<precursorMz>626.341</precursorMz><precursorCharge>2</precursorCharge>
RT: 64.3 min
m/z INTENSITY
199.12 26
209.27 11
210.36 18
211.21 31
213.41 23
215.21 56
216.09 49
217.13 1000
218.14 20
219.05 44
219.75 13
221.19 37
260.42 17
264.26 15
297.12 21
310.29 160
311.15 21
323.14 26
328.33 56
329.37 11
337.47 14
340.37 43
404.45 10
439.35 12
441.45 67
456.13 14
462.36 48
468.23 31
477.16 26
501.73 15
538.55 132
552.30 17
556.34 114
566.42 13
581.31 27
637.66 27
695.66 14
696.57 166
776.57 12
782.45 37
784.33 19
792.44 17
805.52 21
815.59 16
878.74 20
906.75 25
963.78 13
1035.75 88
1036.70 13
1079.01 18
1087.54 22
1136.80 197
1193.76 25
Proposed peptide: [iTRAQ8plex]-YEVPLETP
Assignment confidence: 0.95
Monoisotopic mass: 1250.6701 Da; Bonds covered: 4 of 7; Precursor neutral mass: 1250.667 Da; Residues whose order the peaks leave open: Y1-V3, P4-L5
Labelled peaks: 217.13 y2, 556.34 y5, 696.57 b3, 906.75 b5, 1035.75 b6, 1136.80 b7, 199.12 y2-H2O, 328.33 y3-H2O, 441.45 y4-H2O, 538.55 y5-H2O, 637.66 y6-H2O, 1036.70 b6 M+1

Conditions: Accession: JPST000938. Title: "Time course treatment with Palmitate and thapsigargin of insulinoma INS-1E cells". organism=Rattus rattus. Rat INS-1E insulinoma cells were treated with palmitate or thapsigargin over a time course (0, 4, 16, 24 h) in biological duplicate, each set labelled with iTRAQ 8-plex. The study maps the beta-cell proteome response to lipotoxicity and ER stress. The proteins had been digested by trypsin. Spectra were recorded on LTQ Orbitrap Velos using CID fragmentation. Fragment m/z values are accurate only to about 0.5.